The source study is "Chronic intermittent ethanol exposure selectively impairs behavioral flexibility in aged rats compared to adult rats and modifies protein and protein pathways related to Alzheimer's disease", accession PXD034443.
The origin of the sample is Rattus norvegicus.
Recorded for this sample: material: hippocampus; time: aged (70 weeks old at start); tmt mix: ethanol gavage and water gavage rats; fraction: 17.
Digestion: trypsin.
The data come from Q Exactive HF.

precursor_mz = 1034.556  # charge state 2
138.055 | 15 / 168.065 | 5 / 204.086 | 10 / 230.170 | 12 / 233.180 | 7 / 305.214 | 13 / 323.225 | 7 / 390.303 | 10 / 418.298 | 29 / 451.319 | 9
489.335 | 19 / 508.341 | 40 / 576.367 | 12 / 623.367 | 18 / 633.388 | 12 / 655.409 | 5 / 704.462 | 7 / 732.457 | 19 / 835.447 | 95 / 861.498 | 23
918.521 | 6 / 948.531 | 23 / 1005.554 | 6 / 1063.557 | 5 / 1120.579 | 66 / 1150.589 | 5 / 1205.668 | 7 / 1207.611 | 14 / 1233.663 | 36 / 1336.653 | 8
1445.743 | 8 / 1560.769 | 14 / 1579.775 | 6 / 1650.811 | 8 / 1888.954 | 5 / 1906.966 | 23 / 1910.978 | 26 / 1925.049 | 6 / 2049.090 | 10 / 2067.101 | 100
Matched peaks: 451.319 -> y1 +K[+304.2071] | 508.341 -> y2 +G | 623.367 -> y3 +D | 835.447 -> y5 +PD | 948.531 -> y6 +I | 1063.557 -> y7 +D | 1150.589 -> y8 +S | 1207.611 -> y9 +G | 1336.653 -> y10 +E | 1579.775 -> y13 +SGV | 1650.811 -> y14 +A | 418.298 -> b1 +[+304.2071]-L | 489.335 -> b2 +A | 576.367 -> b3 +S | 633.388 -> b4 +G | 732.457 -> b5 +V | 861.498 -> b6 +E | 918.521 -> b7 +G | 1005.554 -> b8 +S | 1120.579 -> b9 +D | 1233.663 -> b10 +I | 1445.743 -> b12 +PD | 1560.769 -> b13 +D | 390.303 -> a1 | 704.462 -> a5 | 1205.668 -> a10 | 305.214 -> cleaved tag
Possible peptides:
* [+304.2071]-LASGVEGSDIPDDGK[+304.2071] 99%
PTMs: a TMTpro tag on the N-terminus and a TMTpro tag on K15
Formula: C76[13C]14H148N18[15N]4O32
Calculated monoisotopic mass: 2067.0981 Da
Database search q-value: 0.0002
From protein: Serine/threonine-protein kinase OSR1 (Oxsr1, A0A8I5ZNK2)
Location: 504-518
Neutral mass: 2067.097 Da
Order not shown by the fragments: P11-D12